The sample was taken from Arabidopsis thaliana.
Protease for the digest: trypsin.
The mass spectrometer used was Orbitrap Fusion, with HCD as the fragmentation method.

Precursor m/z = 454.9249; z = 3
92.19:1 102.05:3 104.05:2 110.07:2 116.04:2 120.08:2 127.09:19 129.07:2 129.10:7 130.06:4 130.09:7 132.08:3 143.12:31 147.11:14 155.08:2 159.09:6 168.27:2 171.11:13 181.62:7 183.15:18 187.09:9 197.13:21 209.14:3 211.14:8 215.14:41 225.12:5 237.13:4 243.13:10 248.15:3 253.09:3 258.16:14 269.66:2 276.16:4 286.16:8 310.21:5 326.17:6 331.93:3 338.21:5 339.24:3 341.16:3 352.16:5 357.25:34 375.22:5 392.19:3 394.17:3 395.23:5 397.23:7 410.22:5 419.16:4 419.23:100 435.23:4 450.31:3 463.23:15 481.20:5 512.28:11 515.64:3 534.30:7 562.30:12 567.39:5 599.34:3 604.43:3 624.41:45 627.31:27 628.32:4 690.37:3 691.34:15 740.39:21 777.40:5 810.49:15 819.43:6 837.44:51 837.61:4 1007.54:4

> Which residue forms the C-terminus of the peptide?
It is lysine (K).

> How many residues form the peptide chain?
The peptide is 12 residues long.

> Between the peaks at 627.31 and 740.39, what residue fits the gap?
Between the peaks lies a gap of 113.08, matching leucine or isoleucine (L/I), for which the residue mass is 113.08.

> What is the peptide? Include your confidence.
ELIGLPLDHVEK
ID confidence: 0.99
Other possibilities: n/a

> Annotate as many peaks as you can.
147.11 → y_1
276.16 → y_2
375.22 → y_3
512.28 → y_4
627.31 → y_5
740.39 → y_6
837.44 → y_7
419.23 → y_7^2
1007.54 → y_9
243.13 → b_2
129.10 → y_1-H2O
130.09 → y_1-NH3
819.43 → y_7-H2O
410.22 → y_7-H2O^2
225.12 → b_2-H2O
338.21 → b_3-H2O
395.23 → b_4-H2O
102.05 → a_1
215.14 → a_2
143.12 → int IG-CO
171.11 → int IG
183.15 → int LP-CO
209.14 → int HV-CO
211.14 → int LP
237.13 → int HV
253.09 → int DH
326.17 → int PLD
352.16 → int DHV
463.23 → int PLDH
481.20 → int DHVE
562.30 → int PLDHV
691.34 → int PLDHVE
110.07 → H immonium